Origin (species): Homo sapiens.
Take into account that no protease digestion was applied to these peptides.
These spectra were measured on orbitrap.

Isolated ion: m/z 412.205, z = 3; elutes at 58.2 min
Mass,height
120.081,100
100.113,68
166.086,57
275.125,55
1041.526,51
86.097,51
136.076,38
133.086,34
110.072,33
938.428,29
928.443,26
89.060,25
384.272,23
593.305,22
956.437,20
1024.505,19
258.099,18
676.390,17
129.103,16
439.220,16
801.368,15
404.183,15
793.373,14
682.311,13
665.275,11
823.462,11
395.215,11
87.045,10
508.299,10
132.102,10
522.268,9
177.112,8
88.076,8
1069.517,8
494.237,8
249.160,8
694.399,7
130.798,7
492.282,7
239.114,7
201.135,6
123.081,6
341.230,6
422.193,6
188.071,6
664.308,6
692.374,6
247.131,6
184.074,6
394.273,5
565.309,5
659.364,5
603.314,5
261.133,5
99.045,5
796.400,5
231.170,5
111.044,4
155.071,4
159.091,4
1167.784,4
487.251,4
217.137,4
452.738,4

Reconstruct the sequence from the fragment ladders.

Precursor at m/z 412.205 and 3+, hence neutral mass 1233.593 Da.

Starting from a proton (1.007), the b series reads from the N-terminus:
b2 275.125: +274.118 = possibly H + H
b3 422.193: +147.068 = F
b5 665.275: +243.082 = a gap, perhaps D + Q, or E + N, or G + W
b6 793.373: +128.098 = K
b7 956.437: +163.064 = Y
b8 1069.517: +113.080 = L/I
From the last b ion to the whole peptide (MH+, less water): 147.07 = F

These singly charged ions give only part of the sequence: <274.118>F<243.082>KYLF. Leu and Ile weigh the same, so both are written L.

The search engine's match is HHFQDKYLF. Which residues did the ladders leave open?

274.118 Da is HH, whose residues add up to 274.118.
243.082 Da is QD, whose residues add up to 243.086.
Total: 1233.593 Da calculated, 1233.593 Da from the precursor.

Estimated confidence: 99%
Explained peaks: 166.086 y1 | 275.125 b2 | 422.193 b3 | 665.275 b5 | 793.373 b6 | 956.437 b7 | 1069.517 b8 | 404.183 b3-H2O | 938.428 b7-H2O | 247.131 a2 | 928.443 a7 | 1041.526 a8 | 86.097 L/I immonium | 110.072 H immonium | 120.081 F immonium | 136.076 Y immonium